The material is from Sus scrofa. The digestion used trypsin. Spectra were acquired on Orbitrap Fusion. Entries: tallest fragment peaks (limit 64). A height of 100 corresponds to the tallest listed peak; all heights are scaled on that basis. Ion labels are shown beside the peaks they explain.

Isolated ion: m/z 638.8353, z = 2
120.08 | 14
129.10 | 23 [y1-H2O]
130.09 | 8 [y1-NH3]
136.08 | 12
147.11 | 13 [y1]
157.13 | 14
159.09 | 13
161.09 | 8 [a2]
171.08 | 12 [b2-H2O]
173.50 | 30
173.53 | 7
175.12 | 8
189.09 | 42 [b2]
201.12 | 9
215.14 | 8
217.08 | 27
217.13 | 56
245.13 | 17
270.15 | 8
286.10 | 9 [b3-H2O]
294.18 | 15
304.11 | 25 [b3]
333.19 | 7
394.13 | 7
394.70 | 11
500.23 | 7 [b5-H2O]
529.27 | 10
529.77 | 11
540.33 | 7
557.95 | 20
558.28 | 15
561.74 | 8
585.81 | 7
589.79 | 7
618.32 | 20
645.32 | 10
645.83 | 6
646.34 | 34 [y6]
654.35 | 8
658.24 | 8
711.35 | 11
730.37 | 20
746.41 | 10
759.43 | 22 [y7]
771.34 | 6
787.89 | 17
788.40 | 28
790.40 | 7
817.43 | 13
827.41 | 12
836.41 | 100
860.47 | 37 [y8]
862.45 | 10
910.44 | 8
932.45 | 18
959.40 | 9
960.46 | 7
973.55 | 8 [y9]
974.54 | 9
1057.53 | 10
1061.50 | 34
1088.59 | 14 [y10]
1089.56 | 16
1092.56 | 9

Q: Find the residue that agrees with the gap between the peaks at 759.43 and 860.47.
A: The distance between the peaks is 101.04, which fits the residue mass of threonine (T), 101.05.

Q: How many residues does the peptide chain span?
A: 12 residues long.

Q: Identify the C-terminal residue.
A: It is lysine (K).

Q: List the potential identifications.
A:
* TSDLTLGDIVDK, 99%

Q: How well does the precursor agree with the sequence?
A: The expected m/z is 638.8352, making the error +0.2 ppm.

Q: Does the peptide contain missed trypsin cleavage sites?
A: None.

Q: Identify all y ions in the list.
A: y1, y6, y7, y8, y9 and y10.

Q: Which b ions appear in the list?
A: b2 and b3.